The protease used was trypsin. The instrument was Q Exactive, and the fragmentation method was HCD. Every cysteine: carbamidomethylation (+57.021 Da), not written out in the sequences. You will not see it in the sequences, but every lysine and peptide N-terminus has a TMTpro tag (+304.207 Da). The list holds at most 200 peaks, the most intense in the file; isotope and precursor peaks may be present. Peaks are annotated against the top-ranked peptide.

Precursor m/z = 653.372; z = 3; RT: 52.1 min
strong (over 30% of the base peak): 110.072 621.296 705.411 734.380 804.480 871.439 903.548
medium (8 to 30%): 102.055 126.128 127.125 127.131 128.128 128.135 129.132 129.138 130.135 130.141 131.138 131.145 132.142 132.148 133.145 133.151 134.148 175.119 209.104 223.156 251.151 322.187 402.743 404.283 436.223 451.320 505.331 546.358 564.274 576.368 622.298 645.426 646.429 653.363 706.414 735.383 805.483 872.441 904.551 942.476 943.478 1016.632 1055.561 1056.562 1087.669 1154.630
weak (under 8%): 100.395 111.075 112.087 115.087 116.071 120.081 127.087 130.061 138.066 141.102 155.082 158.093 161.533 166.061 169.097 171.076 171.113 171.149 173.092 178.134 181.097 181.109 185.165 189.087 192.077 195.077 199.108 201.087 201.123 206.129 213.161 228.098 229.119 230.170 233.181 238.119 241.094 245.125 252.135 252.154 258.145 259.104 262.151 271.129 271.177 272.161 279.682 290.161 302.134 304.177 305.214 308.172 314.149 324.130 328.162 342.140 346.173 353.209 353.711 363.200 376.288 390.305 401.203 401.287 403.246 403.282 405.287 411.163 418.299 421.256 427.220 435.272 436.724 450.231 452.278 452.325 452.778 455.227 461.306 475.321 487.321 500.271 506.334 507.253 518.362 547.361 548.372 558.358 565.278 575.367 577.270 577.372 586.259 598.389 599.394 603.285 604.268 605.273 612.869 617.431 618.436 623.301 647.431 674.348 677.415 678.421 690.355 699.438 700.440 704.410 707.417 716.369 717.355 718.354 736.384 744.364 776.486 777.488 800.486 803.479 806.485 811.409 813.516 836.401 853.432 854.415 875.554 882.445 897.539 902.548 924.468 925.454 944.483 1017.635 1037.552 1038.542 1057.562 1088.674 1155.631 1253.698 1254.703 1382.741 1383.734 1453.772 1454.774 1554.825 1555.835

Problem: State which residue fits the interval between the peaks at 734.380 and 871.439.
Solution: The separation is 137.059, consistent with histidine (H) at residue mass 137.059.

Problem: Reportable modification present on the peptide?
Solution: No, none.

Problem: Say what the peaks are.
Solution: Imm-E at 102.055 | Imm-H at 110.072 | Imm-H isotope at 111.075 | Imm-R-NH3 at 112.087 | reporter at 126.128 | reporter at 127.125 | reporter at 127.131 | reporter at 128.128 | reporter at 128.135 | reporter at 129.132 | reporter at 129.138 | reporter at 130.135 | reporter at 130.141 | reporter at 131.138 | reporter at 131.145 | reporter at 132.142 | reporter at 132.148 | reporter at 133.145 | reporter at 133.151 | reporter at 134.148 | int. TA-H2O at 155.082 | y1-NH3 at 158.093 | int. ST-H2O at 171.076 | int. LG at 171.113 | int. TA at 173.092 | y1 at 175.119 | int. AH-CO at 181.109 | int. VL-CO at 185.165 | int. ST at 189.087 | int. AE at 201.087 | int. EV-CO at 201.123 | int. AH at 209.104 | int. VL at 213.161 | int. HL-CO at 223.156 | int. EV at 229.119 | y2-NH3 at 245.125 | int. HL at 251.151 | int. HL isotope at 252.154 | int. GGGS at 259.104 | y2 at 262.151 | int. TAE at 302.134 | cleaved tag at 305.214 | int. HLG at 308.172 | int. LAH at 322.187 | y3-NH3 at 346.173 | y3 at 363.200 | a1 at 376.288 | int. TAEV at 401.203 | b1 at 404.283 | b1 isotope at 405.287 | int. VLAH at 421.256 | y9-H2O++ at 427.220 | int. LAHL at 435.272 | y9++ at 436.223 | y9++ isotope at 436.724 | y4 at 450.231 | b2-H2O at 487.321 | b2 at 505.331 | b2 isotope at 506.334 | y5 at 507.253 | a3 at 548.372 | b3-H2O at 558.358 | y6 at 564.274 | y6 isotope at 565.278 | b3 at 576.368 | b3 isotope at 577.372 | y7-H2O at 603.285 | y7-NH3 at 604.268 | y7-NH3 isotope at 605.273 | b9++ at 612.869 | y7 at 621.296 | y7 isotope at 622.298 | y7 2nd isotope at 623.301 | a4 at 677.415 | a4 isotope at 678.421 | b4 at 705.411 | b4 isotope at 706.414 | b4 2nd isotope at 707.417 | y8-H2O at 716.369 | y8-NH3 at 717.355 | y8-NH3 isotope at 718.354 | y8 at 734.380 | y8 isotope at 735.383 | y8 2nd isotope at 736.384 | a5 at 776.486 | a5 isotope at 777.488 | b5 at 804.480 | b5 isotope at 805.483 | b5 2nd isotope at 806.485 | y9-H2O at 853.432 | y9-NH3 at 854.415 | y9 at 871.439 | y9 isotope at 872.441 | a6 at 875.554 | b6 at 903.548 | b6 isotope at 904.551 | y10-H2O at 924.468 | y10-NH3 at 925.454 | y10 at 942.476 | y10 isotope at 943.478 | y10 2nd isotope at 944.483 | b7 at 1016.632 | b7 isotope at 1017.635 | y11-H2O at 1037.552 | y11-NH3 at 1038.542 | y11 at 1055.561 | y11 isotope at 1056.562 | y11 2nd isotope at 1057.562 | b8 at 1087.669 | b8 isotope at 1088.674 | y12 at 1154.630 | y12 isotope at 1155.631 | y13 at 1253.698 | y13 isotope at 1254.703 | y14 at 1382.741 | y14 isotope at 1383.734 | y15 at 1453.772 | y15 isotope at 1454.774 | y16 at 1554.825 | y16 isotope at 1555.835

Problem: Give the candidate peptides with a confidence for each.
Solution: {"VTAEVVLAHLGGGSTSR": "99%"}

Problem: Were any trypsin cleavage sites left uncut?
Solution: None were missed.